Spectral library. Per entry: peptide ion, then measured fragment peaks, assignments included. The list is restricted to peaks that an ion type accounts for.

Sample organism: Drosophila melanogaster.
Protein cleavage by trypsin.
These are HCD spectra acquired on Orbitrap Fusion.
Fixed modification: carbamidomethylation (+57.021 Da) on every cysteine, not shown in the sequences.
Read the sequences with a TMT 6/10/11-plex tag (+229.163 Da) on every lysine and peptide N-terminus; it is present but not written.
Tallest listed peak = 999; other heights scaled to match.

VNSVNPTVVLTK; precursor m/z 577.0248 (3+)
- {230.169, 405} "tag ion"
- {376.275, 511} "y1+"
- {477.323, 539} "y2+"
- {512.303, 133} "b3-H2O+"
- {530.314, 443} "b3+"
- {590.408, 350} "y3+"
- {601.389, 151} "a4+"
- {629.382, 532} "b4+"
- {689.475, 389} "y4+"
- {715.426, 109} "a5+"
- {743.424, 999} "b5+"
- {788.543, 206} "y5+"
- {923.512, 162} "b7-H2O+"
Confidence: 99%

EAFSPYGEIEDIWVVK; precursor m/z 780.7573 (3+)
- {120.081, 327} "imm(F)"
- {136.076, 156} "imm(Y)"
- {159.092, 549} "imm(W)"
- {187.071, 184} "int. GE"
- {230.169, 505} "tag ion"
- {243.133, 104} "int. EI"
- {358.160, 167} "int. IED"
- {359.213, 140} "b1+"
- {376.275, 784} "y1+"
- {475.344, 999} "y2+"
- {574.412, 641} "y3+"
- {577.318, 248} "b3+"
- {636.356, 103} "a4+"
- {646.341, 167} "b4-H2O+"
- {664.350, 579} "b4+"
- {760.491, 617} "y4+"
- {924.467, 299} "b6+"
- {981.482, 213} "b7+"
- {1110.526, 667} "b8+"
- {1467.687, 110} "b11+"
Confidence: 99%

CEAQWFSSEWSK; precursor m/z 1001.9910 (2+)
- {120.081, 138} "imm(F)"
- {159.092, 156} "imm(W)"
- {230.170, 999} "tag ion"
- {362.205, 264} "a1+"
- {376.275, 362} "y1+"
- {390.201, 377} "b1+"
- {463.308, 418} "y2+"
- {491.249, 338} "a2+"
- {519.244, 644} "b2+"
- {562.286, 146} "a3+"
- {590.281, 493} "b3+"
- {649.387, 432} "y3+"
- {690.343, 304} "a4+"
- {718.339, 970} "b4+"
- {778.430, 195} "y4+"
- {865.463, 207} "y5+"
- {876.424, 263} "a5+"
- {904.418, 501} "b5+"
- {952.493, 398} "y6+"
- {1023.499, 103} "a6+"
- {1051.487, 251} "b6+"
- {1099.561, 469} "y7+"
- {1138.519, 168} "b7+"
- {1225.554, 101} "b8+"
- {1285.639, 304} "y8+"
- {1336.582, 85} "b9-H2O+"
- {1354.593, 210} "b9+"
Confidence: 99%